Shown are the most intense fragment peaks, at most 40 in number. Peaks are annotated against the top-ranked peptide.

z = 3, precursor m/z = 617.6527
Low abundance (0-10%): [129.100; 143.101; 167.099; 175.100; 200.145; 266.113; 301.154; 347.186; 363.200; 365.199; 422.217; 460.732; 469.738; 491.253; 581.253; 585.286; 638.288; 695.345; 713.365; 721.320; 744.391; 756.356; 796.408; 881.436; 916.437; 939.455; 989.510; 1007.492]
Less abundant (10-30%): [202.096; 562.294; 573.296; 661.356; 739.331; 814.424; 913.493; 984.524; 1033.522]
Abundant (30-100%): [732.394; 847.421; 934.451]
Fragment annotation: y9+ = 984.524, y7+ = 814.424, y8+ = 913.493, b7+ = 739.331, y5+ = 585.286, b6+ = 638.288, y1-H2O+ = 129.100, b7-H2O+ = 721.320, b9++ = 469.738, b9-H2O++ = 460.732, y6+ = 713.365, y4+ = 422.217, y7-H2O+ = 796.408, b3+ = 365.199, b5+ = 581.253, b3-H2O+ = 347.186
Interpretation: [Carbamidomethyl]-HAVSEGTKAVTKYTSSK (55%) or H[Carbamidomethyl]AVSEGTKAVTKYTSSK (15%) or other (30%)
The fragments leave the site open.
Observed mass: 1849.936 Da

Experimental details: The sample was sourced from Homo sapiens. Sample details: material: skin tissue, formalin-fixed paraffin-embedded, laser-capture microdissected; clinical group: cutaneous squamous cell carcinoma tumor. The digestion used trypsin. Acquisition instrument: LTQ Orbitrap.